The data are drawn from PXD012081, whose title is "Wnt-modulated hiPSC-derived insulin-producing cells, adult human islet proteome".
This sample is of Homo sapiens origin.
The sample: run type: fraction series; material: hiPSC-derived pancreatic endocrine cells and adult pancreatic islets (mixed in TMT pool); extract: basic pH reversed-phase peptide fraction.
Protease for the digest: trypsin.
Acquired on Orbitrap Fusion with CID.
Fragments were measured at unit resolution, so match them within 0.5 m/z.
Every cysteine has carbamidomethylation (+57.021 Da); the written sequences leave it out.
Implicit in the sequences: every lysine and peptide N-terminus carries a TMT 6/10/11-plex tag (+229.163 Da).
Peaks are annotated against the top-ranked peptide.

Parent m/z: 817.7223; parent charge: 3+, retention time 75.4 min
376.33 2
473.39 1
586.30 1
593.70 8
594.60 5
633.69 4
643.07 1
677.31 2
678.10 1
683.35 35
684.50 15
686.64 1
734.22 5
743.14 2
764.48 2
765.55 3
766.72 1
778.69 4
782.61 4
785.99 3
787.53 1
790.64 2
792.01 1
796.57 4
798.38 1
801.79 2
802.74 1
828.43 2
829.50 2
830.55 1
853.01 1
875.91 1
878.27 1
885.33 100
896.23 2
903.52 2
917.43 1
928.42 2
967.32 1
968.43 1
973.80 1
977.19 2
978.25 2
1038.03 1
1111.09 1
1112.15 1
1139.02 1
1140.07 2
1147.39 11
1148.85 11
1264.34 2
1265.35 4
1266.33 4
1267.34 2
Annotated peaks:
683.35: y6
782.61: y7
593.70: b3
885.33: b14(2+)
764.48: y7-18
765.55: y7-17
684.50: y6 isotope
766.72: y7-17 isotope
Leading candidate: EM(ox)SADVVCM(ox)SLANVPPGEQR
How sure: good, 90%
Monoisotopic mass: 2450.1443 Da | Explained intensity: 61% | Bond coverage: 3 of 19 | Taxon: Homo sapiens | Measured neutral mass: 2450.145 Da